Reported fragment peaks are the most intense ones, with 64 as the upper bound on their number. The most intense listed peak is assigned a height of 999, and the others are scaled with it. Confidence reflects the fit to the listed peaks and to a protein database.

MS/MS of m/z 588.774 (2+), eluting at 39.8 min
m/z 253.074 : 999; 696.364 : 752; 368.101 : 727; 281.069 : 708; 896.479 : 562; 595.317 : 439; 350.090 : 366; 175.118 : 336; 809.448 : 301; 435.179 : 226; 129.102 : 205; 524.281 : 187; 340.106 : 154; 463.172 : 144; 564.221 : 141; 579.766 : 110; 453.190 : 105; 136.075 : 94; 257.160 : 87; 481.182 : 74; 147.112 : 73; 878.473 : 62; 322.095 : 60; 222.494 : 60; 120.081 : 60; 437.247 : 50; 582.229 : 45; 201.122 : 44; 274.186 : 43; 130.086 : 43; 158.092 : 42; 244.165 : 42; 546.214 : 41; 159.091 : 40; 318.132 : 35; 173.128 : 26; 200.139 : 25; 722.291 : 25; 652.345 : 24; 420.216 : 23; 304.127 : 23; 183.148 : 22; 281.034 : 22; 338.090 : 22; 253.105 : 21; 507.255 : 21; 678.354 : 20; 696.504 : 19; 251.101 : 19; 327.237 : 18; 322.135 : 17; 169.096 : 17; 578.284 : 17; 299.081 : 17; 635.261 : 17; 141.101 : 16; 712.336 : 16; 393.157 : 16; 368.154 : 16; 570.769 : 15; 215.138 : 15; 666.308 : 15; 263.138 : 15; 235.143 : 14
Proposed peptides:
- C(+39.99)HSLTASYVR (confidence 0.75)
Measured neutral mass: 1175.533 Da
What each peak is: {"y1 +R": 175.118, "y2 +V": 274.186, "y3 +Y": 437.247, "y4 +S": 524.281, "y5 +A": 595.317, "y6 +T": 696.364, "y7 +L": 809.448, "y8 +S": 896.479, "b2 +C(+39.99)H": 281.069, "b3 +S": 368.101, "b4 +L": 481.182, "b5 +T": 582.229, "y1-NH3": 158.092, "y2-NH3": 257.160, "y4-NH3": 507.255, "y6-H2O": 678.354, "y8-H2O": 878.473, "b3-H2O": 350.090, "b4-H2O": 463.172, "b5-H2O": 564.221, "b6-H2O": 635.261, "b6-H2O 2+": 318.132, "b7-H2O": 722.291, "a2": 253.074, "a3": 340.106, "a4": 453.190, "parent-H2O 2+": 579.766, "internal-SL-CO": 173.128, "internal-SL": 201.122, "internal-LT": 215.138, "internal-YV-CO": 235.143, "internal-SY": 251.101, "internal-YV": 263.138, "Imm-Y": 136.075}

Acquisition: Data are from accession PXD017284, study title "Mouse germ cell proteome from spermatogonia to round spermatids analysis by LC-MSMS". Material from Mus musculus was analysed. Recorded for this sample: material: male germ cells; fraction: fraction 4. Proteolysis was carried out with trypsin. The fragmentation method was HCD, and the measurements were made on Q Exactive HF.